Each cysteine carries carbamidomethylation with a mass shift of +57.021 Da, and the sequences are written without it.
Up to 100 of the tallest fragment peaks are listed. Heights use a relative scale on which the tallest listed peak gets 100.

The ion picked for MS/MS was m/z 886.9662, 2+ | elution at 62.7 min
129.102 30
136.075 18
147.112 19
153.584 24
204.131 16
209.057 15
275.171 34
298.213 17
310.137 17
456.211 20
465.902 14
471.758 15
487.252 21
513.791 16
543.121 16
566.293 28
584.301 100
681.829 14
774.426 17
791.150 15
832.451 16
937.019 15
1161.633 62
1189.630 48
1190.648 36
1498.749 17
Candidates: {"RPLNVEAFVYPPDAGK": "high, 90%"}
Precursor mass error: -4.4 ppm | Share of listed intensity explained: 65% | Bond coverage: 6 of 15 | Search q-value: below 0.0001 | Taxon: Nitrospira moscoviensis
Identified fragments: 129.10: y1-H2O, 136.08: imm(Y), 147.11: y1, 204.13: y2, 275.17: y3, 310.14: int PPD, 487.25: y5, 513.79: b9++, 566.29: y6-H2O, 584.30: y6, 1161.63: a10, 1189.63: b10, 1498.75: b13

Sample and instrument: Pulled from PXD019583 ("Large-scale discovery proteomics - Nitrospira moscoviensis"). Sample source (organism): Nitrospira moscoviensis. The sample: run type: fraction series; strain: M-1; genome: NZ_CP011801.1; material: cells; medium: NOB mineral salts medium with nitrite; setting: membrane bioreactor, steady state; extract: soluble protein fraction, high pH reversed-phase fractionated; fraction: high pH fraction 6. Digestion enzyme: trypsin. Spectra were acquired on Q Exactive.